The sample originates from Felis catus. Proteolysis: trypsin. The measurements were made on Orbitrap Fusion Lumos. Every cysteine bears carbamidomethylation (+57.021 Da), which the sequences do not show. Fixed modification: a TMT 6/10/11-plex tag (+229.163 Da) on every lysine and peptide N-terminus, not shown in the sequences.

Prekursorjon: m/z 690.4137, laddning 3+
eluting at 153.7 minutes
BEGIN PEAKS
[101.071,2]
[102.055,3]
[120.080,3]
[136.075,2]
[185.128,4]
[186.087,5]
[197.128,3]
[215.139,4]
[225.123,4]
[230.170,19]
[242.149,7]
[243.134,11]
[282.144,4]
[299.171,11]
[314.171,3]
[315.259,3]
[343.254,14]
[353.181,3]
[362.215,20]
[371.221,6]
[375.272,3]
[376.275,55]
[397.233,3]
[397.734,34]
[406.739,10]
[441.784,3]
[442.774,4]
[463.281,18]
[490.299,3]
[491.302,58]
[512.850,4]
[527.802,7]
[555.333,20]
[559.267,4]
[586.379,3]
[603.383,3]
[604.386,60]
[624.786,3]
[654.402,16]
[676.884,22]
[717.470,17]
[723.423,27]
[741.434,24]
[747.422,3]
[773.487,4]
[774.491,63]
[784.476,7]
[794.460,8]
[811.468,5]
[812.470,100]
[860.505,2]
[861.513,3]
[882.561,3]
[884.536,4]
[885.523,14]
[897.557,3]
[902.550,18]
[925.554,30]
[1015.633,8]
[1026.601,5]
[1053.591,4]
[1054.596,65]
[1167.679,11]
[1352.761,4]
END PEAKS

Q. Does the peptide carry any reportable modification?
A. No modification to report.

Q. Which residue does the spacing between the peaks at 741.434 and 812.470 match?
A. The gap is 71.036, which matches alanine (A), residue mass 71.037.

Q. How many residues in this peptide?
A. Its length is 15 residues.

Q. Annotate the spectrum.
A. 376.275 [y(1)]; 491.302 [y(2)]; 604.386 [y(3)]; 717.470 [y(4)]; 774.491 [y(5)]; 902.550 [y(6)]; 1015.633 [y(7)]; 343.254 [b(1)]; 555.333 [b(3)]; 654.402 [b(4)]; 741.434 [b(5)]; 812.470 [b(6)]; 925.554 [b(7)]; 1054.596 [b(8)]; 1167.679 [b(9)]; 1352.761 [b(11)]; 586.379 [y(3)-H2O]; 884.536 [y(6)-H2O]; 885.523 [y(6)-NH3]; 442.774 [y(6)-H2O²⁺]; 723.423 [b(5)-H2O]; 794.460 [b(6)-H2O]; 315.259 [a(1)]; 784.476 [a(6)]; 897.557 [a(7)]; 1026.601 [a(8)]; 185.128 [internal-AL]; 186.087 [internal-QG]; 215.139 [internal-LE-CO]; 225.123 [internal-LE-H2O]; 242.149 [internal-LQ]; 243.134 [internal-LE]; 299.171 [internal-LQG]; 314.171 [internal-ALE]; 101.071 [imm(Q)]; 102.055 [imm(E)]; 230.170 [intact tag]

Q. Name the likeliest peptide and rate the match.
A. LPDVSALELQGLIDK, 99%

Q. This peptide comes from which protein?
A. Vitamin D-binding protein (GC, A0ABI7XRM3), residues 430 to 444.